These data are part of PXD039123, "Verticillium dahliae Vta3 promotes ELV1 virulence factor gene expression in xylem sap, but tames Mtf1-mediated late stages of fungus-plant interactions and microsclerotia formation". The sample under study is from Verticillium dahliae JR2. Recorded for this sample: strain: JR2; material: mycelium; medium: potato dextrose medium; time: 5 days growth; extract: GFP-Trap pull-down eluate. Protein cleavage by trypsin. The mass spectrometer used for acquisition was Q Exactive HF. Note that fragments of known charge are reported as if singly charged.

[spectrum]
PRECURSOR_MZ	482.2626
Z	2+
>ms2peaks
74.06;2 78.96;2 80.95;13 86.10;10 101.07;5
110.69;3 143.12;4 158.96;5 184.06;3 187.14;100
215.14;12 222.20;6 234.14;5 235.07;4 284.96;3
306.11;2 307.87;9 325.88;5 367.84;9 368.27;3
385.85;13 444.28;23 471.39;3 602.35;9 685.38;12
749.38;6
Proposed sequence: TIM(+15.99)SAPLSK, 0.98
Modifications: oxidation on M3
Chemical formula: C41H74N10O14S
Calculated mass: 962.5107 Da
Precursor error: -0.0 ppm
Species: Verticillium dahliae
Precursor neutral mass: 962.511 Da
Labelled peaks: 234.14 is y2, 444.28 is y4, 602.35 is y6, 749.38 is y7, 215.14 is b2, 685.38 is y7-CH4SO, 74.06 is a1, 187.14 is a2, 235.07 is int. M(+15.99)S, 306.11 is int. M(+15.99)SA, 86.10 is L/I immonium